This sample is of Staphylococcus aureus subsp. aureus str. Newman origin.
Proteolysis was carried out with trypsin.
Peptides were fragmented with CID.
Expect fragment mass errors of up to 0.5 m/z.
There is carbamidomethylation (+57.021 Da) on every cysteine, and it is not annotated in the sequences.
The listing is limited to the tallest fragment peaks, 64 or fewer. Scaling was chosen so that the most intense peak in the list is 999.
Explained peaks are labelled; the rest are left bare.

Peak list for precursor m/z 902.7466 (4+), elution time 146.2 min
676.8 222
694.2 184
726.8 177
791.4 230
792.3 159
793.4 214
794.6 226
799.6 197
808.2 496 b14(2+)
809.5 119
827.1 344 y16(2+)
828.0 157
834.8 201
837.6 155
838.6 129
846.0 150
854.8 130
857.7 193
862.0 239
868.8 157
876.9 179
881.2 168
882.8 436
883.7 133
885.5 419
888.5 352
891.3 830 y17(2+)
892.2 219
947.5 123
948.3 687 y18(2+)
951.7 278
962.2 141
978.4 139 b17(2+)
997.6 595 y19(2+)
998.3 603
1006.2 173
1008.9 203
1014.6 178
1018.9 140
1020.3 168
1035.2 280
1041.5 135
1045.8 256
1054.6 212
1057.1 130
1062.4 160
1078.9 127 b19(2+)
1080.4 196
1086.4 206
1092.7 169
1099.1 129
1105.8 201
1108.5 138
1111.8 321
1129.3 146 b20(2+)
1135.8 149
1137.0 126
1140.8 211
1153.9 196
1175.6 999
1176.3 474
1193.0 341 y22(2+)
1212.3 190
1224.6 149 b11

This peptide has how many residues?
Its length is 33 residues.

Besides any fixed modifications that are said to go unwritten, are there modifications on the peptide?
The answer is yes: a heavy SILAC label on K6, a heavy SILAC label on K27 and a heavy SILAC label on K33.

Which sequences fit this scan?
* FGEPSK[+8.0142]EAQEIYNIVLEAETSAIQAIK[+8.0142]PGIPLK[+8.0142] 0.99